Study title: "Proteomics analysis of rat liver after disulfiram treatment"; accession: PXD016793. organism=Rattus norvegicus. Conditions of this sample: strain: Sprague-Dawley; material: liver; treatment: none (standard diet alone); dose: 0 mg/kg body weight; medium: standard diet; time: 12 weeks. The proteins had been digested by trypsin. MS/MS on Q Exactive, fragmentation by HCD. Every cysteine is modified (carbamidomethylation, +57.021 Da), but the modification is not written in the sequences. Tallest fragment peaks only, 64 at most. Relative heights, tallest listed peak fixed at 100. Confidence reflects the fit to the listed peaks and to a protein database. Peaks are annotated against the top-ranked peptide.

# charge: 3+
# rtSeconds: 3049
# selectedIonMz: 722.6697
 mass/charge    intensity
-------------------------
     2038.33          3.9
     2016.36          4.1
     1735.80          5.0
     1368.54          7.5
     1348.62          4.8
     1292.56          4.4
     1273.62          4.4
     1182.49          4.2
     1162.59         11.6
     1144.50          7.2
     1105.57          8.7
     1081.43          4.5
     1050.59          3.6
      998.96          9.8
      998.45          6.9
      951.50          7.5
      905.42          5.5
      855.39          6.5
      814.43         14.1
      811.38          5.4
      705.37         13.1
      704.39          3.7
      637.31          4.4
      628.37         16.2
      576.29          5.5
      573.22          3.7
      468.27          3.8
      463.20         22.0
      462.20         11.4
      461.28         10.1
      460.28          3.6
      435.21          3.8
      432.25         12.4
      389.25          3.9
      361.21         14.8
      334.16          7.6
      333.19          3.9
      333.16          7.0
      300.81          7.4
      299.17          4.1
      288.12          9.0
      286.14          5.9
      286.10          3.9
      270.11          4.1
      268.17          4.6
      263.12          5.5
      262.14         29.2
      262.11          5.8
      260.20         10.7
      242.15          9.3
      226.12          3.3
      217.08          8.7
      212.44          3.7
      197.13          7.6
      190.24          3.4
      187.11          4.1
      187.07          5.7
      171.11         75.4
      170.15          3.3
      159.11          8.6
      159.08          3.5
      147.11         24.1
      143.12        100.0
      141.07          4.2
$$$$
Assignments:
143.12: a2
147.11: y1
159.08: AD-CO internal
171.11: b2
187.07: AD internal
197.13: PV internal
217.08: DT internal
242.15: b3
262.14: y2
268.17: PVA internal
270.11: ADT-H2O internal
286.14: VAD internal
288.12: ADT internal
361.21: y3
432.25: y4
628.37: y6
637.31: y13-NH3++
811.38: y16++
814.43: y8
905.42: y18++
951.50: y9
998.45: y20++
998.96: y20++ 13C
1105.57: y11
1162.59: y12
1273.62: y13-NH3
Proposed peptide: AVADTSSEDQGPGHGEPVAVDK, 99%
Chemical formula: C89H140N26O37; Theoretical neutral mass: 2164.9873 Da; Intensity explained: 64%; Cleavages seen: 13 of 21; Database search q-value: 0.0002; Taxon: Rattus norvegicus